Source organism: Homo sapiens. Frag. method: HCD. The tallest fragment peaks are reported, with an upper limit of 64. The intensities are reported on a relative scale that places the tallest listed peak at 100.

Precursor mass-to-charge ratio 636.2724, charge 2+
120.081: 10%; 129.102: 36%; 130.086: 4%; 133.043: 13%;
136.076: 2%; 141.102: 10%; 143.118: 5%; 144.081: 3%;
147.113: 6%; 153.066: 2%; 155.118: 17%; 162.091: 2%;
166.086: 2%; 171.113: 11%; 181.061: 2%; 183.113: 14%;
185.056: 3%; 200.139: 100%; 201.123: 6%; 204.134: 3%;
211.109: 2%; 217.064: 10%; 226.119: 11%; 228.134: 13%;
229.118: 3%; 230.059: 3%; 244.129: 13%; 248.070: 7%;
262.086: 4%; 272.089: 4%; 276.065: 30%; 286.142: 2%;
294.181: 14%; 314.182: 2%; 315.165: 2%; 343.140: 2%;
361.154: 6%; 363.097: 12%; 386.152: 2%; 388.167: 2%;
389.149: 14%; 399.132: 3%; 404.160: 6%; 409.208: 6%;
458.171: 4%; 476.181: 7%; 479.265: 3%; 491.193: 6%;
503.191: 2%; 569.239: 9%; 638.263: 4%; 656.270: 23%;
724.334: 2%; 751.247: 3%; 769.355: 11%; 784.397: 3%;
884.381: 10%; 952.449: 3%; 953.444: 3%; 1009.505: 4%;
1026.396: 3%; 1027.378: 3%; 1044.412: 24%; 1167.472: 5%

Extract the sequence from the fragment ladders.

Precursor at m/z 636.2724 and 2+, hence neutral mass 1270.530 Da.

From the C-terminus, the y series, with water plus one proton (19.018) as its origin:
y1 166.086: +147.068 = F
y2 294.181: +128.095 = K
y3 409.208: +115.027 = D
y4 569.239: +160.031 = C(+57.02)
y5 656.270: +87.031 = S
y6 769.355: +113.085 = L/I
y7 884.381: +115.026 = D
y8 1044.412: +160.031 = C(+57.02)
Between the last y ion and the whole peptide (MH+): 227.13 = a gap, perhaps A + R, or L/I + N, or Q + V

Reading the b ions from the N-terminus, with a proton (1.007) as the start:
b2 228.134: +227.127 = a gap, perhaps A + R, or L/I + N, or Q + V
b3 388.167: +160.033 = C(+57.02)
b4 503.191: +115.024 = D

Combined: {227.127}C(cam)DLSC(cam)DKF. These steps give only the mass of each gap. Any L could be I.

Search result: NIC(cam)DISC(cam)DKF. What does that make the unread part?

The gap of 227.127 is NI, calculated 227.127.
The peptide's calculated mass is 1270.532 Da.

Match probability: 99%
Annotation:
m/z 166.086: y1
m/z 294.181: y2
m/z 409.208: y3
m/z 569.239: y4
m/z 656.270: y5
m/z 769.355: y6
m/z 884.381: y7
m/z 1044.412: y8
m/z 228.134: b2
m/z 388.167: b3
m/z 503.191: b4
m/z 638.263: y5-18
m/z 1026.396: y8-18
m/z 1027.378: y8-17
m/z 211.109: b2-17
m/z 200.139: a2
m/z 183.113: internal-IS-18
m/z 201.123: internal-IS
m/z 229.118: internal-DI
m/z 230.059: internal-SC(cam)-18
m/z 244.129: internal-DK
m/z 248.070: internal-SC(cam)
m/z 276.065: internal-C(cam)D
m/z 361.154: internal-ISC(cam)
m/z 363.097: internal-SC(cam)D
m/z 389.149: internal-IC(cam)D
m/z 404.160: internal-C(cam)DK
m/z 476.181: internal-C(cam)DIS
m/z 491.193: internal-SC(cam)DK
m/z 120.081: Imm-F
m/z 133.043: Imm-C(cam)